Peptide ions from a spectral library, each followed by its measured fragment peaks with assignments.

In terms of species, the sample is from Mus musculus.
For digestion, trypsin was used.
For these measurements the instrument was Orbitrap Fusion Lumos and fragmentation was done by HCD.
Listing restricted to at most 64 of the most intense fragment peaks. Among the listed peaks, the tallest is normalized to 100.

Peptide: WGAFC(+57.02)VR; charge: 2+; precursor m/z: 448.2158
120.0801 83 imm F
129.1015 39
130.0643 13
130.0854 24
132.0800 16
133.0423 6 imm C(cam)
136.0750 34
147.1120 48
149.4610 6
159.0909 58 imm W
170.0592 66
173.4960 12
175.1182 19 y(1)+
177.1015 16
183.1119 74
191.1169 7
199.0857 10
201.1225 63
211.1069 11
217.0972 6
219.1119 7
221.1277 6
227.0807 21
229.1176 10
232.1109 7
242.0948 8
242.1491 39
244.1071 9 b(2)+
249.1588 10
251.1205 11
260.1057 8
270.1228 10
272.1486 63
276.1703 10
283.1441 6
290.1589 6
294.1806 54
296.1962 7
298.1175 6
324.1912 12
332.1693 9
333.2020 6
341.2182 6
361.1980 7
373.1894 12
378.2247 10
406.2425 17
407.1736 11 internal FC(+57.02)V
425.2214 48
434.2178 16 y(3)+
439.7026 10 precursor-NH3++
521.2552 8
527.3001 7
535.2700 30
536.2560 67
553.2809 40
581.2868 31 y(4)+
631.3214 7
652.3246 34 y(5)+
666.3643 47
691.3166 8
709.3461 100 y(6)+
764.3503 10
820.3568 7
How sure: 99%

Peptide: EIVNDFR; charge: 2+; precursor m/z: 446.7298
120.0801 10 imm F
129.0651 10
129.1015 12
130.0858 3
136.0750 11
147.1119 7
149.0225 13
149.0440 3
158.0919 5 y(1)-NH3+
159.0912 3
160.0430 3
167.0550 4
169.0966 2
170.1165 3
173.4841 7
173.5033 8
175.1181 22 y(1)+
178.0523 6
185.1644 3
186.1231 3 internal VN-CO
197.1276 33
204.1329 3
207.1120 10
210.0240 4
214.1185 3 internal VN
215.1382 54 a(2)+
217.1371 2
225.1225 5 b(2)-H2O+
230.0768 3 internal ND
235.1076 5
243.1328 8 b(2)+
251.1494 6
260.1957 5
272.1761 3
305.1604 6 y(2)-NH3+
317.1907 3
322.1869 100 y(2)+
329.1445 3 internal VND
342.0188 3
343.0178 3
359.0280 9
360.0286 20
361.0266 21
373.2190 16
379.2095 4
416.2612 3
437.2146 15 y(3)+
488.2474 3
508.2519 8
534.2318 14 y(4)-NH3+
544.3206 9
551.2574 47 y(4)+
552.2527 22
562.2276 5
587.3776 3
619.2934 4
621.3362 4
633.3045 8 y(5)-NH3+
650.3265 54 y(5)+
657.4041 11
661.2978 4
709.3958 3
716.3344 4
764.4171 3
How sure: 99%

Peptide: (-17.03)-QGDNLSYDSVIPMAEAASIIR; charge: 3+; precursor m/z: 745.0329
120.0803 3
137.2196 3
153.1009 10
155.0690 3
159.1130 3
173.4906 32
175.1181 10 y(1)+
177.7271 3
191.9016 3
201.1042 18 internal PM-CO
202.4329 3
210.0234 4
219.1729 5
227.1758 3 internal II
229.0993 18 internal PM
257.0939 3
288.2022 4 y(2)+
300.1369 10 internal PMA
303.1782 4
311.9592 3
353.1072 8
353.1506 5
353.1636 4
353.1919 22
353.2341 5
366.1294 5 internal SYD
370.1329 12 a(4)+
386.1354 8
398.1295 28 b(4)+
399.1277 3
406.2932 8
429.1799 7 internal PMAE
466.1938 5
482.2038 3
483.2193 11 a(5)+
488.3161 10 y(4)+
499.2217 5
511.2139 69 b(5)+
515.2834 10
529.7865 42 y(10)++
534.2223 10
553.2199 5
559.3543 17 y(5)+
563.2036 4
580.2369 19 b(6)-H2O+
581.2266 11 b(6)-NH3+
598.2458 25 b(6)+
630.3941 21 y(6)+
743.2979 14 b(7)-H2O+
759.4346 22 y(7)+
830.4750 47 y(8)+
859.3251 5
928.3361 5
945.3613 7 b(9)-H2O+
961.5129 16 y(9)+
1044.4153 4 b(10)-H2O+
1058.5674 100 y(10)+
1122.7489 4
1171.6554 8 y(11)+
1172.6378 6
1272.5889 5
1416.4041 4
1694.0648 4
1819.3717 4
How sure: 99%

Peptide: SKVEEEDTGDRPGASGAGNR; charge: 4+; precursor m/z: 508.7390
129.0654 5 internal GA
129.1017 65
136.0752 9
173.4915 8
175.1184 9 y(1)+
189.0867 4
198.1228 5 b(2)-H2O+
201.1229 5 internal VE-CO
216.1339 21 b(2)+
229.1180 6 internal VE
241.0810 6 internal EE-H2O
259.0921 5 internal EE
281.1406 5 y(6)++
297.1920 5 b(3)-H2O+
315.2025 10 b(3)+
329.1574 7 y(3)-NH3+
346.1828 34 y(3)+
397.5123 5
417.2197 17 y(4)+
426.2349 5 b(4)-H2O+
438.2011 4
444.2447 9 b(4)+
462.7401 4 y(10)-H2O++
471.7466 20 y(10)++
474.2420 25 y(5)+
476.2398 4
504.2456 4
505.5843 7
529.2608 14 y(11)++
548.7656 8 y(12)-H2O++
555.2731 6 b(5)-H2O+
557.7714 100 y(12)++
561.2719 13 y(6)+
563.7670 10
570.7660 4
573.2876 10 b(5)+
580.9550 5
585.6098 9
591.2854 5
595.7652 20
599.2917 8 y(13)-H2O++
608.2953 58 y(13)++
633.9850 4
634.3146 6
656.8040 15 y(14)-H2O++
659.8153 4
665.8085 28 y(14)++
684.3226 4 b(6)-H2O+
691.8124 4 b(13)-H2O++
702.3340 7 b(6)+
712.3213 4
721.3240 6 y(15)-H2O++
725.8722 7
727.3367 5 b(14)-H2O++
736.3392 4 b(14)++
757.8703 8
768.3604 4
776.8411 4
785.8464 9 y(16)-H2O++
786.3754 18
789.3741 5
799.3547 7
808.3608 5 b(16)++
817.3574 14 b(7)+
How sure: 99%